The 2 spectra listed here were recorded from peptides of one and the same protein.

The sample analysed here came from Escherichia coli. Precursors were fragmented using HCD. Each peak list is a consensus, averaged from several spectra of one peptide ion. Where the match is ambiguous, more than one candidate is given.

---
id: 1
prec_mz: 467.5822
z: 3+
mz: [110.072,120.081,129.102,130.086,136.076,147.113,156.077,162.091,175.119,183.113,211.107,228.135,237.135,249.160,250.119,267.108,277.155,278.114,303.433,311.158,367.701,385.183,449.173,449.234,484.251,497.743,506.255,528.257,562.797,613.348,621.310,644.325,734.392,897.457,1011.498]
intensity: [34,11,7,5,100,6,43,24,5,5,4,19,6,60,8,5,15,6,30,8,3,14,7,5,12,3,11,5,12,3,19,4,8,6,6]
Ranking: {"LYLNYLHVTQH": 0.99}
Marked peaks:
y1: 156.077
y3: 385.183
y4: 484.251
y5: 621.310
y5++: 311.158
y6: 734.392
y6++: 367.701
y7: 897.457
y7++: 449.234
y8: 1011.498
y8++: 506.255
y9++: 562.797
y10++: 644.325
b2: 277.155
y2-NH3: 267.108
y8-NH3++: 497.743
a2: 249.160
internal LN: 228.135
internal HV: 237.135
internal NY-CO: 250.119
internal NY: 278.114
internal NYLH: 528.257
H immonium: 110.072
Y immonium: 136.076

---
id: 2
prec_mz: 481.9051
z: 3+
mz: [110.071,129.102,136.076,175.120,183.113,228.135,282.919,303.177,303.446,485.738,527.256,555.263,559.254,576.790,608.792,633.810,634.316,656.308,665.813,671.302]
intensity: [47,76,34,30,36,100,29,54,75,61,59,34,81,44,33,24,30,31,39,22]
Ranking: {"LNVM(ox)GEKTHDAGR": 0.99}
Marked peaks:
y1: 175.120
y3: 303.177
y5: 555.263
y6: 656.308
y9++: 485.738
y10++: 559.254
y11++: 608.792
y12++: 665.813
b2: 228.135
y10-CH4SO++: 527.256
y11-CH4SO++: 576.790
y12-CH4SO++: 633.810
H immonium: 110.071
y12-CH4SO++ M+1: 634.316

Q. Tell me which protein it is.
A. Catecholate siderophore receptor Fiu (fiu, P75780).

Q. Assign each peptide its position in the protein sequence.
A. LNVMGEKTHDAGR (213-225), LYLNYLHVTQH (249-259).

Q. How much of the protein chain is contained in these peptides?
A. The peptides cover 24 of the 760 residues, i.e. 3%.